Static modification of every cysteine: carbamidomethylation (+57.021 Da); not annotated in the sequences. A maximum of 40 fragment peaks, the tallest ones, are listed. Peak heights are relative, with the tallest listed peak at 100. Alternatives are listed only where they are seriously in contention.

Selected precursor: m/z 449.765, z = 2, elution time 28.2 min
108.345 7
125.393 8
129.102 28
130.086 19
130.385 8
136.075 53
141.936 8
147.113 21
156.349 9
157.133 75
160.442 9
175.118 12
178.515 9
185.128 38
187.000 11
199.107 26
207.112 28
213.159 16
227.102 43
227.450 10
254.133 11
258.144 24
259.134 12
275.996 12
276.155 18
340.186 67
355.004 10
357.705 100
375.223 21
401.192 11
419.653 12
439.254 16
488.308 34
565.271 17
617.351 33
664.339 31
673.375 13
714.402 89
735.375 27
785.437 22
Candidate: IAPELVEK
Conf.: 99%
Modifications: none | Backbone bonds with an ion: 7 of 7 | Source protein: Methyltransferase type 11 (Fjoh_1761, A5FJ23) | Position in protein: 233-240 | Precursor neutral mass: 897.515 Da
Ion assignments:
y1 147.113
y2 276.155
y3 375.223
y4 488.308
y5 617.351
y6 714.402
y6^2+ 357.705
y7 785.437
b2 185.128
y1-18 129.102
y1-17 130.086
y2-18 258.144
a2 157.133
internal-PE-28 199.107
internal-LV 213.159
internal-PE 227.102
internal-PEL 340.186
internal-PELV 439.254

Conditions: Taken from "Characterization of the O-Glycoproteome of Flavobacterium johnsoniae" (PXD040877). Taxonomy: Flavobacterium johnsoniae UW101. Sample conditions: strain: UW101; extract: SDS-PAGE gel bands, trypsin digest. Proteolytic enzyme: trypsin. MS instrument: Orbitrap Fusion Lumos.